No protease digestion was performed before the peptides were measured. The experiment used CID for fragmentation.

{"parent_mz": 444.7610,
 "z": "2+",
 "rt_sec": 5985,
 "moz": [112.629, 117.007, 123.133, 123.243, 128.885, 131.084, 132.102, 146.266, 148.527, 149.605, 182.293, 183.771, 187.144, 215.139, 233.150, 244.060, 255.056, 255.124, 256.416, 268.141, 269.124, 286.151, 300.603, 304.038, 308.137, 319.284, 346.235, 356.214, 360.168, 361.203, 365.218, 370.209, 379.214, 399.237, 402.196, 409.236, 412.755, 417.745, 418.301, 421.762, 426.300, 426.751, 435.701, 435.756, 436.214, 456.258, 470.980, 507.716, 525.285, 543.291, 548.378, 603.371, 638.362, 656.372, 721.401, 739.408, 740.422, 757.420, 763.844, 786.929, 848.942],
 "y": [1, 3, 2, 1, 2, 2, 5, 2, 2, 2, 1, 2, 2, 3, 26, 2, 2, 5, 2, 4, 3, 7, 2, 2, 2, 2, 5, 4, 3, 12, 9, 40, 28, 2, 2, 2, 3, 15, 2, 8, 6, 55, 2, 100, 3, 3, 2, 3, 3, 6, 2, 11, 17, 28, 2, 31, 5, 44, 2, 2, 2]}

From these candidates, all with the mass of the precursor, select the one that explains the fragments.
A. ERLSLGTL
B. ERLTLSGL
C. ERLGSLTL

It is C, ERLGSLTL.

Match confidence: near certain
Fragment matches:
  132.102 y1
  215.139 y2-18
  233.150 y2
  268.141 b2-18
  269.124 b2-17
  286.151 b2
  346.235 y3
  370.209 b7-18^2
  379.214 b7^2
  399.237 b3
  435.756 p-18^2
  456.258 b4
  543.291 b5
  603.371 y6
  638.362 b6-18
  656.372 b6
  739.408 b7-18
  757.420 b7